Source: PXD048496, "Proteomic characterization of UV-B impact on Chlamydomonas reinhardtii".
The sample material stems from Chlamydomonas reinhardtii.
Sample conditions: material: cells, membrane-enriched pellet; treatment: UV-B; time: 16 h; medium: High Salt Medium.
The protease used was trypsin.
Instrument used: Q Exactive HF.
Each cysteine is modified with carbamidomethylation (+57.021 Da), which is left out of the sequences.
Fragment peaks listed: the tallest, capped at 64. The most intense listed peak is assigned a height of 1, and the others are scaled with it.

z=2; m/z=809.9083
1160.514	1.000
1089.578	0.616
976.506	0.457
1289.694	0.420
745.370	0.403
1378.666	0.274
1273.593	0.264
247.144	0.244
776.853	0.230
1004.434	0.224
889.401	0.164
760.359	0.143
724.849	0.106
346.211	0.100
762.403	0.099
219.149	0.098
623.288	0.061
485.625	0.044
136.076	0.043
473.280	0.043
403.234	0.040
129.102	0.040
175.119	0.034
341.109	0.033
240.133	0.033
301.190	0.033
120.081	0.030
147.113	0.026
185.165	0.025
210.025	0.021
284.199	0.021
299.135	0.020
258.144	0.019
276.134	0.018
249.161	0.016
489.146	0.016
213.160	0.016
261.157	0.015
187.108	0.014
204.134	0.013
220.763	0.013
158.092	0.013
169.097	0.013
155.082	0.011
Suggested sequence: FVVIGVDENDQNAAK
How sure: almost certain, 99%
Next best: none
Modified residues: none
Elemental formula: C70H111N19O25
Precursor error: +1.4 ppm
Intensity explained: 43%
Bonds covered: 8 of 14
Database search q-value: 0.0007
Species: Chlamydomonas reinhardtii
Peptide ends: one end was not made by the enzyme
Residues the ladder does not order: F1-V2, G5-V6, N9-Q11, N12-A14
Peak identities: 120.081 Imm-F; 129.102 y1-H2O; 147.113 y1; 185.165 int. VI-CO; 213.160 int. VI; 219.149 a2; 247.144 b2; 346.211 b3; 403.234 y4; 760.359 y7; 889.401 y8; 1004.434 y9; 1160.514 y11; 1273.593 y12